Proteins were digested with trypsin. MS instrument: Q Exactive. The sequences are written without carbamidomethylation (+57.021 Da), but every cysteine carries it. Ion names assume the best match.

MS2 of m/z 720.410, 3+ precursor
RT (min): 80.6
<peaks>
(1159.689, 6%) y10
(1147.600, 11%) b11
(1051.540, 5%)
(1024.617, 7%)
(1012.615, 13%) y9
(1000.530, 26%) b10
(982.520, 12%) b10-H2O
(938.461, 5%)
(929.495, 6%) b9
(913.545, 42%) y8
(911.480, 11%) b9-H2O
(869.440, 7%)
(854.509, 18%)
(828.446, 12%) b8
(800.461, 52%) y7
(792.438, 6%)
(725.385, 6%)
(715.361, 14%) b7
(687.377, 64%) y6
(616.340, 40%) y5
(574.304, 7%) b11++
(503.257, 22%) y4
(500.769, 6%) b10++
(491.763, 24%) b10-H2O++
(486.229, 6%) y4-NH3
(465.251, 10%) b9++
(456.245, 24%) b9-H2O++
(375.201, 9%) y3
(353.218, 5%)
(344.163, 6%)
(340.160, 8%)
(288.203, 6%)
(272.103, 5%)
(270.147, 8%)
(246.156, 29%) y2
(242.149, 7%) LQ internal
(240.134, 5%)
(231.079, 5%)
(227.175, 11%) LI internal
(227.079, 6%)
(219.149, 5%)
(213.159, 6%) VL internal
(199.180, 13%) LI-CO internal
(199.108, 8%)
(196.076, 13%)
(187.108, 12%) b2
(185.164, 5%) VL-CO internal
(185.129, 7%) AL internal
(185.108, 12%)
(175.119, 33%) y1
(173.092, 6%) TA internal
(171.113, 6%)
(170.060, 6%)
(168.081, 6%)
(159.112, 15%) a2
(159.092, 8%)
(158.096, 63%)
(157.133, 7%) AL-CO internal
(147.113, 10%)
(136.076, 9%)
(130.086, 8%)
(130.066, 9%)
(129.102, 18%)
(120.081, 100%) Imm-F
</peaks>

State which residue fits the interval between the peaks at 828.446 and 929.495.
The peaks are 101.049 apart, matching threonine (T) with residue mass 101.048.

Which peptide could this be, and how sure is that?
SVEKEAALTAFVLIALQEAR
Conf.: very strong

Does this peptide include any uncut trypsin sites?
Cleavage did not occur after K4; the total is 1.

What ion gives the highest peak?
Assignment for m/z 120.081: Imm-F, i.e. the immonium ion of phenylalanine.

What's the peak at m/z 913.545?
The peak at m/z 913.545 belongs to y8, i.e. the last 8 residues (LIALQEAR), charge 1+.